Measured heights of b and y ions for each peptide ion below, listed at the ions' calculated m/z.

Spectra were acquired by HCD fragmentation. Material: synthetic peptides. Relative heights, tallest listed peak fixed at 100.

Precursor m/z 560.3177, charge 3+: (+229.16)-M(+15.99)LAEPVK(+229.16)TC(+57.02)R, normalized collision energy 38
175.1190 / 24 y1
335.1496 / 3 y2
377.2056 / 7 b1
397.2312 / 4 y4(2+)
436.1973 / 4 y3
490.2897 / 6 b2
495.2918 / 100 y6(2+)
559.8131 / 28 y7(2+)
561.3268 / 5 b3
595.3317 / 25 y8(2+)
622.3779 / 6 b7(2+)
651.8737 / 22 y9(2+)
672.9017 / 3 b8(2+)
690.3694 / 12 b4
793.4552 / 3 y4
892.5236 / 2 y5
989.5764 / 9 y6
1118.6189 / 2 y7
1189.6560 / 3 y8

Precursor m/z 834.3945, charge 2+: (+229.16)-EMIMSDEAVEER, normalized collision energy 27
175.1190 / 61 y1
304.1616 / 100 y2
359.2128 / 52 b1
433.2041 / 4 y3
490.2533 / 39 b2
532.2725 / 4 y4
603.3373 / 70 b3
732.3522 / 83 y6
734.3778 / 30 b4
821.4099 / 9 b5
847.3792 / 9 y7
934.4113 / 17 y8
936.4368 / 70 b6
1065.4794 / 48 b7
1136.5165 / 22 b8
1178.5358 / 13 y10
1235.5850 / 17 b9
1309.5763 / 26 y11
1364.6276 / 30 b10
1493.6702 / 13 b11

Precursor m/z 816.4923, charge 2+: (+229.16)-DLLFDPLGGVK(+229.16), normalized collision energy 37
345.1971 / 48 b1
376.2757 / 29 y1
400.2656 / 3 y6(2+)
458.2812 / 31 b2
475.3441 / 5 y2
532.3656 / 9 y3
571.3653 / 34 b3
589.3871 / 25 y4
644.3973 / 3 y10(2+)
702.4711 / 5 y5
718.4337 / 14 b4
799.5239 / 100 y6
833.4606 / 83 b5
914.5508 / 12 y7
930.5134 / 2 b6
1043.5974 / 3 b7
1061.6193 / 10 y8
1100.6189 / 2 b8
1157.6404 / 4 b9
1174.7034 / 5 y9
1256.7089 / 3 b10
1287.7874 / 6 y10

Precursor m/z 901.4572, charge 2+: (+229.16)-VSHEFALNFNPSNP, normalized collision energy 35
116.0706 / 14 y1
230.1135 / 21 y2
317.1456 / 7 y3
329.2386 / 16 b1
414.1983 / 36 y4
416.2707 / 16 b2
507.2845 / 50 b7(2+)
553.3296 / 31 b3
564.3060 / 100 b8(2+)
637.8402 / 47 b9(2+)
682.3721 / 71 b4
694.8616 / 22 b10(2+)
829.4406 / 57 b5
900.4777 / 64 b6
1013.5618 / 43 b7
1127.6046 / 34 b8
1274.6731 / 17 b9
1388.7161 / 29 b10

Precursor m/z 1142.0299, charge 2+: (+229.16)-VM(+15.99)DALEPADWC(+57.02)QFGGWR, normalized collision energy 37
175.1190 / 25 y1
329.2386 / 40 b1
361.1983 / 4 y2
418.2197 / 3 y3
475.2412 / 12 y4
591.3010 / 13 b3
622.3096 / 8 y5
662.3381 / 10 b4
750.3682 / 8 y6
775.4221 / 7 b5
904.4647 / 11 b6
910.3988 / 8 y7
1096.4781 / 100 y8
1187.5815 / 5 b9
1211.5051 / 6 y9
1282.5422 / 2 y10
1379.5950 / 51 y11
1508.6376 / 7 y12
1621.7217 / 5 y13
1692.7588 / 17 y14

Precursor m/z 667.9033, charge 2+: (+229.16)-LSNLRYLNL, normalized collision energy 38
132.1019 / 7 y1
246.1448 / 33 y2
343.2543 / 70 b1
359.2289 / 5 y3
407.2608 / 100 b5(2+)
430.2863 / 29 b2
488.7925 / 25 b6(2+)
522.2922 / 3 y4
544.3292 / 86 b3
545.3345 / 61 b7(2+)
602.3560 / 80 b8(2+)
657.4133 / 46 b4
678.3933 / 13 y5
791.4774 / 14 y6
813.5144 / 4 b5
905.5203 / 13 y7
992.5524 / 74 y8
1089.6617 / 5 b7

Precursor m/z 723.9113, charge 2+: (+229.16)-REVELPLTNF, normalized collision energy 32
166.0863 / 8 y1
280.1292 / 25 y2
381.1768 / 17 y3
386.2713 / 5 b1
428.7581 / 33 b5(2+)
477.2845 / 97 b6(2+)
494.2609 / 2 y4
515.3139 / 6 b2
533.8265 / 78 b7(2+)
584.3504 / 64 b8(2+)
591.3137 / 37 y5
614.3823 / 7 b3
641.3718 / 74 b9(2+)
704.3978 / 7 y6
743.4249 / 76 b4
856.5090 / 100 b5
953.5618 / 5 b6
1066.6458 / 66 b7
1167.6935 / 31 b8
1281.7365 / 5 b9

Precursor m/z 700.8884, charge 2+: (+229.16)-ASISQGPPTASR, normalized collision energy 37
175.1190 / 43 y1
262.1510 / 7 y2
301.2073 / 51 b1
333.1881 / 9 y3
388.2393 / 59 b2
434.2358 / 3 y4
501.3234 / 42 b3
531.2885 / 7 y5
588.3555 / 32 b4
628.3413 / 32 y6
685.3628 / 43 y7
716.4140 / 46 b5
773.4355 / 100 b6
813.4213 / 16 y8
870.4882 / 5 b7
900.4534 / 54 y9
1013.5374 / 21 y10
1068.5887 / 7 b9
1100.5695 / 54 y11
1139.6259 / 6 b10

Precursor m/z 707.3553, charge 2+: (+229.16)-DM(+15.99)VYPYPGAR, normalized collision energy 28
175.1190 / 99 y1
246.1561 / 6 y2
345.1971 / 100 b1
400.2303 / 57 y4
492.2325 / 22 b2
591.3010 / 51 b3
660.3464 / 100 y6
754.3643 / 74 b4
823.4097 / 49 y7
922.4781 / 24 y8
1014.4804 / 58 b6
1069.5135 / 18 y9
1239.5917 / 17 b9

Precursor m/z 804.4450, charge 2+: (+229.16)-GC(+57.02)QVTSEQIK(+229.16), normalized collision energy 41
287.1917 / 24 b1
376.2757 / 92 y1
447.2223 / 50 b2
489.3598 / 33 y2
575.2809 / 100 b3
617.4184 / 28 y3
674.3493 / 57 b4
746.4610 / 14 y4
775.3970 / 40 b5
833.4930 / 24 y5
862.4290 / 22 b6
934.5406 / 35 y6
991.4716 / 44 b7
1033.6091 / 11 y7
1119.5302 / 44 b8
1161.6677 / 4 y8
1232.6143 / 9 b9

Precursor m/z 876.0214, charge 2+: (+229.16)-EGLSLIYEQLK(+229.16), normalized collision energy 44
359.2128 / 41 b1
376.2757 / 63 y1
416.2343 / 54 b2
489.3598 / 33 y2
529.3184 / 51 b3
616.3503 / 100 b4
617.4184 / 14 y3
729.4344 / 80 b5
746.4610 / 16 y4
842.5185 / 47 b6
909.5243 / 24 y5
1005.5818 / 16 b7
1022.6083 / 9 y6
1134.6244 / 14 b8
1222.7245 / 5 y8
1262.6830 / 5 b9
1375.7671 / 2 b10
1392.8300 / 3 y10

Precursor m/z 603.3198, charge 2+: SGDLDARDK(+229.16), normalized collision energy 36
145.0608 / 1 b2
260.0877 / 15 b3
359.7241 / 100 y4(2+)
373.1718 / 1 b4
376.2757 / 14 y1
417.2375 / 4 y5(2+)
473.7796 / 40 y6(2+)
488.1987 / 2 b5
491.3027 / 13 y2
531.2931 / 2 y7(2+)
559.8038 / 1 y8(2+)
715.3369 / 2 b7
830.3639 / 7 b8
833.4678 / 1 y5

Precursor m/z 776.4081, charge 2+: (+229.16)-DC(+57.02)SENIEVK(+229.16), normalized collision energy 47
345.1971 / 100 b1
376.2757 / 64 y1
475.3441 / 32 y2
505.2278 / 34 b2
592.2598 / 24 b3
604.3867 / 14 y3
717.4708 / 6 y4
721.3024 / 45 b4
831.5137 / 3 y5
835.3453 / 76 b5
948.4294 / 14 b6
1077.4720 / 11 b7
1176.5404 / 1 b8

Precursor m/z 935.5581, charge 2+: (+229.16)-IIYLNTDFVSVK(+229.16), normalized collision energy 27
343.2543 / 100 b1
376.2757 / 79 y1
456.3383 / 88 b2
475.3441 / 29 y2
562.3762 / 63 y3
619.4017 / 56 b3
661.4446 / 19 y4
732.4857 / 51 b4
764.4346 / 4 y11(2+)
808.5130 / 58 y5
846.5287 / 27 b5
923.5400 / 21 y6
947.5764 / 15 b6
1024.5876 / 15 y7
1062.6033 / 52 b7
1138.6306 / 38 y8
1209.6716 / 13 b8
1251.7146 / 29 y9
1308.7401 / 24 b9
1395.7721 / 10 b10
1414.7780 / 31 y10
1527.8621 / 24 y11